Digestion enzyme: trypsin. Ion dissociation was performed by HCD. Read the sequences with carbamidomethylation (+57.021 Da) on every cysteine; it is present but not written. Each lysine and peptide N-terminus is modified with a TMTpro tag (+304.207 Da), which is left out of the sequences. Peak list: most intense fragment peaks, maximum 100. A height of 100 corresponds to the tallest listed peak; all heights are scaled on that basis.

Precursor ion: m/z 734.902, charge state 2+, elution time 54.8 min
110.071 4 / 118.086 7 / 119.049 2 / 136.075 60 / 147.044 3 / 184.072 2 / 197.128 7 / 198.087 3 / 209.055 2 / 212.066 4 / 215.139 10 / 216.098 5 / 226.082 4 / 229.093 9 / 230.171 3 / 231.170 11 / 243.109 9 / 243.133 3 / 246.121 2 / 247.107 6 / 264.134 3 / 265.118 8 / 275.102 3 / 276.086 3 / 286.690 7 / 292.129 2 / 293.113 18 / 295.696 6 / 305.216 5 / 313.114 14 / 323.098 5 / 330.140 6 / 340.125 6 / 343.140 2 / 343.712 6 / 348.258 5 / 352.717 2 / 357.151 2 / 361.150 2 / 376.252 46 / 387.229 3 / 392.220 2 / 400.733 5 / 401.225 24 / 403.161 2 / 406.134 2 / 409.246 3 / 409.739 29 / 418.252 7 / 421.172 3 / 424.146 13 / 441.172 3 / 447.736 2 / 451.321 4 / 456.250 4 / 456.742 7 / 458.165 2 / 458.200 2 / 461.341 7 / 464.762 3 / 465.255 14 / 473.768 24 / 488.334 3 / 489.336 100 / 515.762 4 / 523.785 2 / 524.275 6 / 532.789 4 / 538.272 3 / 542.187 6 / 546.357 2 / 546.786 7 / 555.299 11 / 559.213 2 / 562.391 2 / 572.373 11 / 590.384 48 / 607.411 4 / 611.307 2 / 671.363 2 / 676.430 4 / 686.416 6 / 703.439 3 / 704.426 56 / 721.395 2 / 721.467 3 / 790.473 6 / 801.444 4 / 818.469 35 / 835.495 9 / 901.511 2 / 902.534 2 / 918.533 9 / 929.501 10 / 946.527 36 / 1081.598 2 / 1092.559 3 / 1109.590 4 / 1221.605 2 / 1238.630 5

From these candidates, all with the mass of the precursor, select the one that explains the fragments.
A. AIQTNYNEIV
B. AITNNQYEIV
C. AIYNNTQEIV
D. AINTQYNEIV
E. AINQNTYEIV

AITNNQYEIV, listed as B.

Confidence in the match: 99%
Explained peaks: 118.086 y1, 231.170 y2, 376.252 b1, 489.336 b2, 590.384 b3, 704.426 b4, 818.469 b5, 946.527 b6, 1109.590 b7, 1238.630 b8, 572.373 b3-H2O, 686.416 b4-H2O, 801.444 b5-NH3, 929.501 b6-NH3, 1092.559 b7-NH3, 1221.605 b8-NH3, 348.258 a1, 461.341 a2, 562.391 a3, 676.430 a4, 790.473 a5, 918.533 a6, 1081.598 a7, 197.128 internal IT-H2O, 198.087 internal TN-H2O, 215.139 internal IT, 216.098 internal TN, 229.093 internal NN, 243.109 internal NQ, 243.133 internal EI, 264.134 internal QY-CO, 265.118 internal YE-CO, 275.102 internal YE-H2O, 292.129 internal QY, 293.113 internal YE, 330.140 internal TNN, 357.151 internal NNQ, 403.161 internal QYE-H2O, 421.172 internal QYE, 458.200 internal TNNQ, 136.075 Y immonium, 305.216 whole tag